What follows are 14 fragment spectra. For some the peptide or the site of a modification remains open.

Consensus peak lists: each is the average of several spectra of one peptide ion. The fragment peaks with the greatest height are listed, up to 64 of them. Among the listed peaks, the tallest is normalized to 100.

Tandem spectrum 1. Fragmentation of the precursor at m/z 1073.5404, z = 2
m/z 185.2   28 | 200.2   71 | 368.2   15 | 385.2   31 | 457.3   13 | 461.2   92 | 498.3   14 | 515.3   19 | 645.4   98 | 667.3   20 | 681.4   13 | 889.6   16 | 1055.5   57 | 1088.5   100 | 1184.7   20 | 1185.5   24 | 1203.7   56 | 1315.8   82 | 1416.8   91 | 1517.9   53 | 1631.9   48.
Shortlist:
1. NLESANTTINSLQDALSQAR: 90%
Backbone bonds with an ion: 7 of 19
Assignments:
mz,ion
200.2,a2
461.2,y4
498.3,b5-NH3
515.3,b5
645.4,y6
1088.5,y10
1184.7,y11-H2O
1185.5,y11-NH3
1315.8,y12
1416.8,y13
1517.9,y14
1631.9,y15

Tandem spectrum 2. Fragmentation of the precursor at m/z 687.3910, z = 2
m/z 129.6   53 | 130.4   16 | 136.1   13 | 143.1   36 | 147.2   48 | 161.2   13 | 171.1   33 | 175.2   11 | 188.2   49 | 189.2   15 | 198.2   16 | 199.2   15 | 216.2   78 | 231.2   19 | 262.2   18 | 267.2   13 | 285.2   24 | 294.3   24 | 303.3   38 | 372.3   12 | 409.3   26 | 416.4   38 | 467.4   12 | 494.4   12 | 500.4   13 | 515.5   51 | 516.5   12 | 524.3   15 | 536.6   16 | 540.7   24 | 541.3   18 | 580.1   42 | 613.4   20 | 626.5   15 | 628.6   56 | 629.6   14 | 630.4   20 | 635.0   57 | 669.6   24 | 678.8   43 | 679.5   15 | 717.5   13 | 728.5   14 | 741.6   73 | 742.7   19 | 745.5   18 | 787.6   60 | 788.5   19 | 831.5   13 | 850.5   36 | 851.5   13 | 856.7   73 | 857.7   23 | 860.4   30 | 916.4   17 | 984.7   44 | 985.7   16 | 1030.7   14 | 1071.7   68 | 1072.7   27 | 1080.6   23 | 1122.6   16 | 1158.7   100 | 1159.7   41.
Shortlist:
1. NTSSQDLLVIRK: 99%
Backbone bonds with an ion: 10 of 11
Assignments:
mz,ion
147.2,y1
188.2,a2
198.2,b2-H2O
216.2,b2
285.2,b3-H2O
303.3,y2 or b3
372.3,b4-H2O
416.4,y3
515.5,y4
516.5,y4 iso1
536.6,y9^2
580.1,y10^2
628.6,y5
629.6,y5 iso1
630.4,y11^2
678.8,parent-H2O^2
728.5,b7-H2O
741.6,y6
742.7,y6 iso1
831.5,a8
856.7,y7
857.7,y7 iso1
984.7,y8
985.7,y8 iso1
1071.7,y9
1072.7,y9 iso1
1158.7,y10
1159.7,y10 iso1

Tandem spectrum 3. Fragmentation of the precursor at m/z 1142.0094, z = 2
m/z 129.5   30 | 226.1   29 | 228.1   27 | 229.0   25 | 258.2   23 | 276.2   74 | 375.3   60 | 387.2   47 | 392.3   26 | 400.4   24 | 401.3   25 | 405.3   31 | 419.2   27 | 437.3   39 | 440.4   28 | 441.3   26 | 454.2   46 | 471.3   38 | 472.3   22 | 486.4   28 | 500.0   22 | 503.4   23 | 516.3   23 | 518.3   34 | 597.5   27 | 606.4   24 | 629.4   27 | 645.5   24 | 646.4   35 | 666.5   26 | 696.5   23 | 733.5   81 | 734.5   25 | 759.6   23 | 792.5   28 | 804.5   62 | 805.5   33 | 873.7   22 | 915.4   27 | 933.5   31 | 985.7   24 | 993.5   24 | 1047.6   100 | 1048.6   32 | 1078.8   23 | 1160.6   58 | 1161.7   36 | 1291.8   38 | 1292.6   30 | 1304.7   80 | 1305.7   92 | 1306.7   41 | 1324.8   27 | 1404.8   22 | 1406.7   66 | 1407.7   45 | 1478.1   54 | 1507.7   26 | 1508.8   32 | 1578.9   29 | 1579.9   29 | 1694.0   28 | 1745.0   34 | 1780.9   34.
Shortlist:
1. LNM(ox)QSDATDMLNEASQLEEK: 99%
Backbone bonds with an ion: 17 of 19
Assignments:
mz,ion
228.1,b2
258.2,y2-H2O
276.2,y2
375.3,b3
405.3,y3
486.4,b4-NH3
503.4,b4
518.3,y4
629.4,y5-NH3
646.4,y5
733.5,y6
734.5,y6 iso1
804.5,y7
805.5,y7 iso1
933.5,y8
1047.6,y9
1048.6,y9 iso1
1160.6,y10
1161.7,y10 iso1
1291.8,y11
1292.6,y11 iso1
1406.7,y12
1407.7,y12 iso1
1507.7,y13
1578.9,y14
1579.9,y14 iso1
1694.0,y15
1780.9,y16

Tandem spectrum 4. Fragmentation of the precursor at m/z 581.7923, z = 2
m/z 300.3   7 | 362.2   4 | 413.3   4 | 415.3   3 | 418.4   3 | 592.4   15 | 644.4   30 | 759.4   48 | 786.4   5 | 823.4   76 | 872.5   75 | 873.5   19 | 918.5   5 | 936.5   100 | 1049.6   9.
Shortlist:
1. LLLDAM(ox)EGER: 90%
Backbone bonds with an ion: 3 of 9
Assignments:
mz,ion
823.4,y7
918.5,y8-H2O
936.5,y8
1049.6,y9

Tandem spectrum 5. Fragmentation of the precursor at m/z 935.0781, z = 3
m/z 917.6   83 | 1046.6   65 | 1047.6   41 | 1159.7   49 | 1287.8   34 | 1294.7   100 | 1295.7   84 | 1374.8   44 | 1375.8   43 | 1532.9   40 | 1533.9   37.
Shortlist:
1. NQGSC(cam)GSC(cam)WSFSASGALEGAHYLATGK: 60%
Assignments:
mz,ion
917.6,y9
1046.6,y10
1047.6,y10 iso1
1159.7,y11
1287.8,y13
1374.8,y14
1375.8,y14 iso1
1532.9,y16
1533.9,y16 iso1

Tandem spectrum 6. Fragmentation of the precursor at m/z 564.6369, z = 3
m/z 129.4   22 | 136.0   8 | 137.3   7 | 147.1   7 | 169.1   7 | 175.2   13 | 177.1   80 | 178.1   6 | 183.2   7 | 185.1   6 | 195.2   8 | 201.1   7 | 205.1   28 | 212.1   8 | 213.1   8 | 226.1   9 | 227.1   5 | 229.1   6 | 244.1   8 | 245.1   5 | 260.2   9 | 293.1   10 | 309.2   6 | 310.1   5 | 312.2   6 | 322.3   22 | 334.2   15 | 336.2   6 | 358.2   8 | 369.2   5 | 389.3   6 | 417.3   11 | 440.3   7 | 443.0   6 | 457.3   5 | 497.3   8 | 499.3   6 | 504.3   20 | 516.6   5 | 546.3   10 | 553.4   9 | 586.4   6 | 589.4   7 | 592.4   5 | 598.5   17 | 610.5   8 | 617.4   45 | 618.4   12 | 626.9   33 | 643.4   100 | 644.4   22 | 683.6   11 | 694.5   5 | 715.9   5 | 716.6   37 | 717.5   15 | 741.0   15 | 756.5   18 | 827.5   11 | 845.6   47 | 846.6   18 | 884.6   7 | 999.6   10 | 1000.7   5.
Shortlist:
1. NPDIGPVDKLPELER: 99%
Backbone bonds with an ion: 11 of 14
Assignments:
mz,ion
175.2,y1
195.2,b2-NH3
212.1,b2
309.2,b3-H2O
322.3,y5^2
334.2,y8^3
417.3,y3
440.3,b4
443.0,y7^2
497.3,b5
546.3,y4
589.4,y10-H2O^2
598.5,y10^2
626.9,y11^2
643.4,y5
644.4,y5 iso1
683.6,y12^2
741.0,y13^2
756.5,y6
884.6,y7
999.6,y8
1000.7,y8 iso1

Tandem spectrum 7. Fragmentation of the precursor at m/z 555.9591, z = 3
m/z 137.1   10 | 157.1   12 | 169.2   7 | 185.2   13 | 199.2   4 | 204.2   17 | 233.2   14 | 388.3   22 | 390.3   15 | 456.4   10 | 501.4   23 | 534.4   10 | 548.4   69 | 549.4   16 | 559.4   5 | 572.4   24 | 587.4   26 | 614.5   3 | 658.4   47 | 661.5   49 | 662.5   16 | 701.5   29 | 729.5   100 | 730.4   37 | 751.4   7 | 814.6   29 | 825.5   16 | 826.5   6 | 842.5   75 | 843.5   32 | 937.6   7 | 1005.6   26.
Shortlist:
1. RDIAMAALYLASDAGK: 99%
Backbone bonds with an ion: 9 of 15
Assignments:
mz,ion
204.2,y2
390.3,y4
456.4,b4
548.4,y6
549.4,y6 iso1
559.4,a5
587.4,b5
658.4,b6
661.5,y7
662.5,y7 iso1
701.5,a7
729.5,b7
730.4,b7 iso1
751.4,b15-H2O^2
814.6,a8
825.5,b8-NH3
826.5,b8-NH3 iso1
842.5,b8
843.5,b8 iso1
937.6,y9
1005.6,b9

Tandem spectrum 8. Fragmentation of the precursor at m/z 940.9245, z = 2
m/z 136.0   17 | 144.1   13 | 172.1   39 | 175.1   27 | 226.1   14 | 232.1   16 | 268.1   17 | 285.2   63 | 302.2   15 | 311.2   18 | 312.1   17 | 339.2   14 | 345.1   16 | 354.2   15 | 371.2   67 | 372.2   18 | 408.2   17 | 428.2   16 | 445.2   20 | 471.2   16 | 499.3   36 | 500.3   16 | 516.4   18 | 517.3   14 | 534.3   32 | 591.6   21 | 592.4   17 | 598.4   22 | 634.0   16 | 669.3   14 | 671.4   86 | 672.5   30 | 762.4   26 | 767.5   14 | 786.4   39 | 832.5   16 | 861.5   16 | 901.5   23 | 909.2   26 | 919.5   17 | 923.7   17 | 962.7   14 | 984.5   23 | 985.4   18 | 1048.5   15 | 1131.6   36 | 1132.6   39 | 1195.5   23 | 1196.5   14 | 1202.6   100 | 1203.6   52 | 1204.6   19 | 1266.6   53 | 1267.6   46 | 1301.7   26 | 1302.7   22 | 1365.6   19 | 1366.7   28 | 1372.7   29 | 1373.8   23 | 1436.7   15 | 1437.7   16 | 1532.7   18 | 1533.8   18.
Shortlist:
1. NGLC(cam)AVAFM(ox)DDHYPVR: 99%
Backbone bonds with an ion: 13 of 15
Assignments:
mz,ion
136.0,immonium Y
144.1,a2
172.1,b2
175.1,y1
268.1,b3-NH3
285.2,b3
354.2,y3-NH3
371.2,y3
372.2,y3 iso1
428.2,b4-NH3
445.2,b4
499.3,b5-NH3
500.3,b5-NH3 iso1
516.4,b5 or y4-H2O
534.3,y4
598.4,b6-NH3 or y9^2
634.0,y10^2
669.3,b7-NH3
671.4,y5
672.5,y5 iso1
786.4,y6
901.5,y7
1048.5,y8
1195.5,y9
1196.5,y9 iso1
1266.6,y10
1267.6,y10 iso1
1365.6,y11
1436.7,y12
1437.7,y12 iso1

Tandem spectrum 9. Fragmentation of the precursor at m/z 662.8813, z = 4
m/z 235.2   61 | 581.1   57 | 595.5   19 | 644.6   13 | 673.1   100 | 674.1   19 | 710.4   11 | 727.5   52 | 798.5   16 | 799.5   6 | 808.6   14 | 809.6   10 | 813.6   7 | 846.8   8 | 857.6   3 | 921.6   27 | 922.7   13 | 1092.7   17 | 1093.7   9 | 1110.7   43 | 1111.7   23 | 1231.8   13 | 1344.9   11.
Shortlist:
1. PHLPLLHLPAAALPPPGTGAGGDPLLR: 90%
Backbone bonds with an ion: 9 of 26
Assignments:
mz,ion
235.2,b2
581.1,b11^2
595.5,y13-H2O^2 or y5-H2O
673.1,b13^2
710.4,y7-NH3
727.5,y7
798.5,y8
799.5,y8 iso1
808.6,b7
921.6,b8
922.7,b8 iso1
1092.7,y12-H2O
1110.7,y12
1111.7,y12 iso1
1231.8,b12
1344.9,b13

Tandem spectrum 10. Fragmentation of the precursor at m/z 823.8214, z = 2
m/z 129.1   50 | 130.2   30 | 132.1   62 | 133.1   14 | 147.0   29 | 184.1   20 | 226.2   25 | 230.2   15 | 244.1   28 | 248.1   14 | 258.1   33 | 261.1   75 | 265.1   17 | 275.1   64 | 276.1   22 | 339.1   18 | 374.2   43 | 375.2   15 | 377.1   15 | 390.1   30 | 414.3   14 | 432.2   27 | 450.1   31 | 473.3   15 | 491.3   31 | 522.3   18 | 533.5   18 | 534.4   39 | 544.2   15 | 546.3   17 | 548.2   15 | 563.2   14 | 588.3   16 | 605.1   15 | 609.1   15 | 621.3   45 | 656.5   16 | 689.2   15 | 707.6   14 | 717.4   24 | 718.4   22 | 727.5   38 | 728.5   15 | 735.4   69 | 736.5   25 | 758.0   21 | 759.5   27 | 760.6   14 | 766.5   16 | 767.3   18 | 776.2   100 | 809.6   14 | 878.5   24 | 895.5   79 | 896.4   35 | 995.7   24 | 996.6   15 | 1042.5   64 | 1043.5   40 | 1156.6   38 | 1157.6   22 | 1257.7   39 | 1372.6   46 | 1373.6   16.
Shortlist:
1. NC(cam)DTNFC(cam)NSC(cam)INK: 99%
Backbone bonds with an ion: 11 of 12
Assignments:
mz,ion
129.1,y1-H2O
147.0,y1
244.1,y2-NH3
258.1,b2-NH3
261.1,y2
275.1,b2
374.2,y3
375.2,y3 iso1
390.1,b3
473.3,b4-H2O
491.3,b4
534.4,y4
588.3,b5-NH3
605.1,b5
621.3,y5
717.4,y6-H2O
735.4,y6
736.5,y6 iso1
758.0,y12-H2O^2
878.5,y7-NH3
895.5,y7
896.4,y7 iso1
1042.5,y8
1043.5,y8 iso1
1156.6,y9
1157.6,y9 iso1
1257.7,y10
1372.6,y11
1373.6,y11 iso1

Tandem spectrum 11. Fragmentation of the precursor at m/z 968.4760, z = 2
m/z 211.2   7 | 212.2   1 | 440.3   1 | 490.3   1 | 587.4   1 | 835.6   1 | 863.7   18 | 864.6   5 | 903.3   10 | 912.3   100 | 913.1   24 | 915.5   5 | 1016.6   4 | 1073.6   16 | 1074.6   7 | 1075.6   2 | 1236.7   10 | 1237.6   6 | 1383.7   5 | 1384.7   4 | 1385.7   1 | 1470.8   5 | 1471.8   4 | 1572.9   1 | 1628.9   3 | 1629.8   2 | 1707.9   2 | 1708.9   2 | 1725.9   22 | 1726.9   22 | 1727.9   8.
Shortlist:
1. LPPGTSFYGTGEASGPLER: 99%
Backbone bonds with an ion: 9 of 18
Assignments:
mz,ion
211.2,b2
835.6,a8
863.7,y17^2 or b8
903.3,y18-H2O^2
912.3,y18^2
915.5,y9
1016.6,y10
1073.6,y11
1074.6,y11 iso1
1236.7,y12
1237.6,y12 iso1
1383.7,y13
1384.7,y13 iso1
1470.8,y14
1471.8,y14 iso1
1628.9,y16
1629.8,y16 iso1
1707.9,y17-H2O
1725.9,y17
1726.9,y17 iso1

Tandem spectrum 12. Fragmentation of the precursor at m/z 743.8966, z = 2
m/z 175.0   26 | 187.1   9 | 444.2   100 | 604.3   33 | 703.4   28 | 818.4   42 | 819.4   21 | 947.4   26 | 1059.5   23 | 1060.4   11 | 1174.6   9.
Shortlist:
1. LEANLQDVSTQLR: 90%
Backbone bonds with an ion: 5 of 12
Assignments:
mz,ion
175.0,y1
604.3,y5
703.4,y6
818.4,y7
819.4,y7 iso1
1059.5,y9
1060.4,y9 iso1

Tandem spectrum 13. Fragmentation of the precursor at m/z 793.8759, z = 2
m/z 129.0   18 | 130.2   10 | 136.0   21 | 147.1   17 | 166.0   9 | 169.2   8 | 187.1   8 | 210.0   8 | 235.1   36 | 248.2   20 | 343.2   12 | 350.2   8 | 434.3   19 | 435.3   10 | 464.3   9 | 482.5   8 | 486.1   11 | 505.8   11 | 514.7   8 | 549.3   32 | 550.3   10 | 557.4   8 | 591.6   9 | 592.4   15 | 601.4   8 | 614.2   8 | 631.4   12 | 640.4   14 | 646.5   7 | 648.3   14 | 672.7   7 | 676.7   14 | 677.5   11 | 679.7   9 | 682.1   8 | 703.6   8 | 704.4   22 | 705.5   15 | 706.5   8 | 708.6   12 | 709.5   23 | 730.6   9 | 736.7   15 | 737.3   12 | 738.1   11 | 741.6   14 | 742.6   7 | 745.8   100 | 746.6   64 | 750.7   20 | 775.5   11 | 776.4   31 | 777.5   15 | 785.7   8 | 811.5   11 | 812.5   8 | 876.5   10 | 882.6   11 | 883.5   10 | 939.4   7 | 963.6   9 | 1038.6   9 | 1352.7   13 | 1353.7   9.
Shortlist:
1. PHDNQLAYVN(deam)GETK: 99%
Backbone bonds with an ion: 12 of 13
Assignments:
mz,ion
136.0,immonium Y
147.1,y1
235.1,b2
248.2,y2
350.2,b3
434.3,y4
464.3,b4
549.3,y5
550.3,y5 iso1
592.4,b5
631.4,y6-NH3
648.3,y6
745.8,y13^2
776.4,b7
777.5,b7 iso1
785.7,parent-NH3^2
811.5,y7
882.6,y8
939.4,b8
1038.6,b9
1352.7,y12
1353.7,y12 iso1

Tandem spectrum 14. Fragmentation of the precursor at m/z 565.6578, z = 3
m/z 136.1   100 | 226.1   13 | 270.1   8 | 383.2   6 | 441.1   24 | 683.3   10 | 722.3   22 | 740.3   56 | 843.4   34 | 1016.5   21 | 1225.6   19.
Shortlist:
1. LLKDPLYLGLQEHR: 60%
Assignments:
mz,ion
136.1,immonium Y
441.1,y3
683.3,b12-H2O^2
722.3,y6-NH3
843.4,b7
1225.6,y10

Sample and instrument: The sample was obtained from Zea mays. The experiment used HCD for fragmentation. MS2 resolution: low (0.5 m/z tolerance).